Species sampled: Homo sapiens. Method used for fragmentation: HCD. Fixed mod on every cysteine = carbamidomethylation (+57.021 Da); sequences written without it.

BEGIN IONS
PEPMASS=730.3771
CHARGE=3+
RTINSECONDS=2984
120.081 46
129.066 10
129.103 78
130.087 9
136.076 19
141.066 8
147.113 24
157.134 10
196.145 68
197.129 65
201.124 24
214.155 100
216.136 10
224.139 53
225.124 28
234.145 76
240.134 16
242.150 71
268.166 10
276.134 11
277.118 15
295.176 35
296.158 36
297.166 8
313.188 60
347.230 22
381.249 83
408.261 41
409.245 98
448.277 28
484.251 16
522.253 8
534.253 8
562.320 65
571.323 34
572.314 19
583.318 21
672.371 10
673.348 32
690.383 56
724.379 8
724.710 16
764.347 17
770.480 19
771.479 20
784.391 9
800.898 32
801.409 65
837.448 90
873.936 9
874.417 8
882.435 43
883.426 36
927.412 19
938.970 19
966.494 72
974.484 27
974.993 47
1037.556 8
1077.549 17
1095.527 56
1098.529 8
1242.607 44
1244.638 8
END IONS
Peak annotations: 147.113 y1, 234.145 y2, 347.230 y3, 448.277 y4, 562.320 y5, 837.448 y7, 966.494 y8, 1095.527 y9, 1242.607 y10, 800.898 y13(2+), 882.435 y14(2+), 938.970 y15(2+), 974.484 y16(2+), 242.150 b2, 313.188 b3, 690.383 b6, 129.103 y1-H2O, 130.087 y1-NH3, 216.136 y2-H2O, 224.139 b2-H2O, 225.124 b2-NH3, 295.176 b3-H2O, 296.158 b3-NH3, 408.261 b4-H2O, 409.245 b4-NH3, 571.323 b5-H2O, 572.314 b5-NH3, 672.371 b6-H2O, 673.348 b6-NH3, 801.409 b7-H2O, 214.155 a2, 724.379 precursor-H2O(3+), 724.710 precursor-NH3(3+), 201.124 internal LS, 276.134 internal FQ, 277.118 internal FE, 522.253 internal YTEK, 534.253 internal EKFE, 120.081 imm F, 136.076 imm Y, 974.993 y16(2+) isotope
Matches: {"QLALYTEKFEEFQNTLSK": "99%"}
Modified residues: none | Elemental formula: C100H153N23O32 | Theoretical neutral mass: 2188.1052 Da | Precursor error: +1.9 ppm | Share of listed intensity explained: 77% | Cleavages seen: 14 of 17 | Observed mass: 2188.109 Da